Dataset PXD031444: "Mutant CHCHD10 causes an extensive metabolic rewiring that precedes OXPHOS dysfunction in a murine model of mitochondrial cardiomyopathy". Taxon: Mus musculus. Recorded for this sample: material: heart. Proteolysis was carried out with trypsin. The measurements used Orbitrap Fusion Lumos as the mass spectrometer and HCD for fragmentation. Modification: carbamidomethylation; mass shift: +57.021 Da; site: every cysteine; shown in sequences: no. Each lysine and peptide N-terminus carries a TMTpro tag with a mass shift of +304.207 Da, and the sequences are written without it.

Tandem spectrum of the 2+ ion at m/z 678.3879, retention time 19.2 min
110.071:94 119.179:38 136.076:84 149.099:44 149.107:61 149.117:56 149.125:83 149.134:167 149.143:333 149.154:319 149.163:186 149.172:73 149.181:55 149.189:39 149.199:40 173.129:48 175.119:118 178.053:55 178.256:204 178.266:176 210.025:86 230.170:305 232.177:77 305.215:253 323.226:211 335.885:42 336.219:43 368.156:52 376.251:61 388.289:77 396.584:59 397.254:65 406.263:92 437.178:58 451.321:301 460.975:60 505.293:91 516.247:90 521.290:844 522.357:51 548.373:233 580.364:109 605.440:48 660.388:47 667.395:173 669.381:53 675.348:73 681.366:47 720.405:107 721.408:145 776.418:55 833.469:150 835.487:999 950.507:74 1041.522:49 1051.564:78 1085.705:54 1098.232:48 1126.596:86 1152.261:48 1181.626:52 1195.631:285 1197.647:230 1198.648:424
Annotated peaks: whole tag = 305.22, b1 = 406.26, y1 = 451.32, b2 = 521.29, y2 = 580.36, y3 = 667.40, precursor-H2O++ = 669.38, y4-NH3 = 721.41, b5 = 776.42, y5 = 835.49, y6 = 950.51
Top hit: TDPASEK, 0.90
Mods: only the fixed ones | Elemental formula: C46[13C]14H100N10[15N]4O20 | Calculated monoisotopic mass: 1354.7589 Da | Precursor error: +1.7 ppm | Bond coverage: 5 of 6 | Organism: Mus musculus | Residues whose order the peaks leave open: P3-A4